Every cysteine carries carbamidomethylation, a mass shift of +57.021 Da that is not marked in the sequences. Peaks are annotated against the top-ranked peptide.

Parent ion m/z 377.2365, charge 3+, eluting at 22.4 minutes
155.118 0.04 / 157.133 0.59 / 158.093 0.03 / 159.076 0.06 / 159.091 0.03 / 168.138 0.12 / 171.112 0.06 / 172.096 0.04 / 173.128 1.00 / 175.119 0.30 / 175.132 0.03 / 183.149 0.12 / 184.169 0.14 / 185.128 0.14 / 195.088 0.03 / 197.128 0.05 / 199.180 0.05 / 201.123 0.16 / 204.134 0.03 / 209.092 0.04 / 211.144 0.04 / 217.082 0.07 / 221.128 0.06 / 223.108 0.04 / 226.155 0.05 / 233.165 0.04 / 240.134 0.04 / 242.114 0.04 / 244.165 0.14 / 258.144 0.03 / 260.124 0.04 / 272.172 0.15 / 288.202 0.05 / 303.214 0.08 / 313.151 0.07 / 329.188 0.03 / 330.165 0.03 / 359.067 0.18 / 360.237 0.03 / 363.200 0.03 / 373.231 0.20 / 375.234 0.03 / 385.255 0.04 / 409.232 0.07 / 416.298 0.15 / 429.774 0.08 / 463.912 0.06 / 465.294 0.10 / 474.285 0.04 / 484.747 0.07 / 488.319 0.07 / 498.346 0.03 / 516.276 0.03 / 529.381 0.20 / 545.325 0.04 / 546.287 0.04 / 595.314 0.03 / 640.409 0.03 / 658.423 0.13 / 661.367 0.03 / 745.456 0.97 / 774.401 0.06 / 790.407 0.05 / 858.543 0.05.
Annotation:
- 175.119: y(1) +R
- 303.214: y(2) +K
- 416.298: y(3) +I
- 529.381: y(4) +I
- 658.423: y(5) +E
- 745.456: y(6) +S
- 373.231: y(6)^2
- 858.543: y(7) +I
- 429.774: y(7)^2
- 465.294: y(8)^2 +A
- 201.123: b(2) +TV
- 158.093: y(1)-17
- 640.409: y(5)-18
- 173.128: a(2)
- 244.165: a(3)
- 157.133: int(AI-28)
- 171.112: int(VA)
- 185.128: int(AI)
- 217.082: int(SE)
- 330.165: int(ISE)
Proposed sequence: TVAISEIIKR
Match confidence: very strong
Mods: none
Chemical formula: C50H92N14O15
Error: +0.9 ppm
Matched intensity: 65%
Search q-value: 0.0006
From protein: Ribonuclease P protein subunit p25-like protein (LOC104232950, A0A1U7WX88)
Position in protein: 60-69
Stretches of unproven order: T1-V2

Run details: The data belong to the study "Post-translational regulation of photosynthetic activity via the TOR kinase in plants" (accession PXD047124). The sample analysed here came from Nicotiana benthamiana. Sample conditions: material: leaf. The protein sample was treated with trypsin for digestion. Instrument used: Q Exactive. Fragmentation used: HCD.